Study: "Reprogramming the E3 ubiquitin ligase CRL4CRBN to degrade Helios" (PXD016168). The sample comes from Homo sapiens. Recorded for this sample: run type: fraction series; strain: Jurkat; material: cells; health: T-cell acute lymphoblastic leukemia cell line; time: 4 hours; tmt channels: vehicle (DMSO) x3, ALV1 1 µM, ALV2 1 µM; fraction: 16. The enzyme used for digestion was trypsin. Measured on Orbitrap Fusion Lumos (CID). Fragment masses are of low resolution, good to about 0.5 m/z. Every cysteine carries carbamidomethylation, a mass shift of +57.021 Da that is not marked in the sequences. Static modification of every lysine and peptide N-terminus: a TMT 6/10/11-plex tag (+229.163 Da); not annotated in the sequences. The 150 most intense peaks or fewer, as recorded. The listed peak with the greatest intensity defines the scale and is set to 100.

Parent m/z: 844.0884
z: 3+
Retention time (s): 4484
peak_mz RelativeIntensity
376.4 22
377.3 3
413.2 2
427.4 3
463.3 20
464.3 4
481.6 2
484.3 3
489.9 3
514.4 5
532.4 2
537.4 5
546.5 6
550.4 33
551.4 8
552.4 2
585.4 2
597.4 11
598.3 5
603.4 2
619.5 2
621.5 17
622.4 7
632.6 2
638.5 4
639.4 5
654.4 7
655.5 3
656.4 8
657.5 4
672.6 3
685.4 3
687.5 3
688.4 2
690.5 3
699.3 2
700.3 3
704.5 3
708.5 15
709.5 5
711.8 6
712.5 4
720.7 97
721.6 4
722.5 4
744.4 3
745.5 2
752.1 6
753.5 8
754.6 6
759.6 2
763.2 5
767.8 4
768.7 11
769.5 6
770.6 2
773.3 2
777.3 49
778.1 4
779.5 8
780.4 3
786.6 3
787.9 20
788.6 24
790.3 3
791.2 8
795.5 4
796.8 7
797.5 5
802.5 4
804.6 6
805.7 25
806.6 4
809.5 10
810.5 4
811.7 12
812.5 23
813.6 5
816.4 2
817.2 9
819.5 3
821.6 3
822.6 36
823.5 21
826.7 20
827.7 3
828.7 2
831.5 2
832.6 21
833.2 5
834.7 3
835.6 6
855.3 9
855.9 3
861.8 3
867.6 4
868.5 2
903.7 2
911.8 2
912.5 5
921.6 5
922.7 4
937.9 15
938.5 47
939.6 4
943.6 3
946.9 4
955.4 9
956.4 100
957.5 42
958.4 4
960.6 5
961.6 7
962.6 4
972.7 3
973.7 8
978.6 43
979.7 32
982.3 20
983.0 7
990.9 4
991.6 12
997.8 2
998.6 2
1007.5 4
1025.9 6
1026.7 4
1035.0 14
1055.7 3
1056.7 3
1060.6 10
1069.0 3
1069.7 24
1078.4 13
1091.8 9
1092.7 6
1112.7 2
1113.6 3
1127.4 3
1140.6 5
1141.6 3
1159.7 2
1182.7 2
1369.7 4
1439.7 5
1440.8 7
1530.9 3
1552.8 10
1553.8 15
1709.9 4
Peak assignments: y1 at 376.4 | y2 at 463.3 | y2 isotope at 464.3 | y3-H2O at 532.4 | y3 at 550.4 | y3 isotope at 551.4 | y4 at 621.5 | y4 isotope at 622.4 | y5-H2O at 690.5 | y5 at 708.5 | y5 isotope at 709.5 | b12(2+) at 720.7 | b4 at 722.5 | b13(2+) at 777.3 | y15(2+) at 787.9 | b14(2+) at 805.7 | b5 at 809.5 | b5 isotope at 810.5 | y6 at 822.6 | y6 isotope at 823.5 | b15(2+) at 855.3 | y7 at 921.6 | y7 isotope at 922.7 | b6-H2O at 938.5 | b6-H2O isotope at 939.6 | b17(2+) or y18(2+) at 955.4 | b6 at 956.4 | b6 isotope at 957.5 | y8-H2O at 960.6 | y8-NH3 at 961.6 | y8-NH3 isotope at 962.6 | y8 at 978.6 | y8 isotope at 979.7 | b18-H2O(2+) at 982.3 | b20(2+) at 1078.4 | y9 at 1091.8 | y9 isotope at 1092.7 | b8 at 1140.6 | b8 isotope at 1141.6 | b12 at 1439.7 | b13 at 1552.8
Top candidate: M[Oxidation]EDTSFPSGGNAIGVNSASSK, 0.99
Mods: oxidation on M1; Elemental formula: C100[13C]8H174N26[15N]2O39S; Calculated monoisotopic mass: 2529.2423 Da; Precursor mass error: +0.4 ppm; Matched intensity: 57%; Bonds covered: 13 of 20; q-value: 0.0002; From protein: Protein enabled homolog (ENAH, Q8N8S7); Position in protein: 407-427; Observed mass: 2529.243 Da; Order not shown by the fragments: M1-T4, P7-S8, G9-A12